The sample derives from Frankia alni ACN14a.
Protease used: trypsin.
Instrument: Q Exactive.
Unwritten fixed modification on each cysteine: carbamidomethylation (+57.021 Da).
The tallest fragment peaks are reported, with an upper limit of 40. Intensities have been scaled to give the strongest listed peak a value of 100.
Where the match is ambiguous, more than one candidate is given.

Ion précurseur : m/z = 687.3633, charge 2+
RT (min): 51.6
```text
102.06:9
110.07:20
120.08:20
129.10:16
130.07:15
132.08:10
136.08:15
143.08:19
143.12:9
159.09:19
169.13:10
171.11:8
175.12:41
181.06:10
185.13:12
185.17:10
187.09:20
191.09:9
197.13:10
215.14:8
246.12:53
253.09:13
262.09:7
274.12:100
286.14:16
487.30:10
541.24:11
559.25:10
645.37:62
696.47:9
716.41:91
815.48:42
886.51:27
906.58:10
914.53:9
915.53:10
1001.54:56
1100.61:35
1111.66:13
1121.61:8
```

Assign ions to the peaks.
143.08 → internal-AA
143.12 → internal-AV-CO
159.09 → Imm-W
171.11 → internal-AV
175.12 → y1
185.13 → internal-AI
246.12 → a2
274.12 → b2
286.14 → internal-VDA
487.30 → y5
541.24 → b5-H2O
559.25 → b5
645.37 → y7
716.41 → y8
815.48 → y9
886.51 → y10
1001.54 → y11
1100.61 → y12

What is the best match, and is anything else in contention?
SWVDAVAGTGAAIR
ID confidence: 99%

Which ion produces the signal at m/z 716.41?
That peak, m/z 716.41, is y8: the last 8 residues (AGTGAAIR), charge 1+.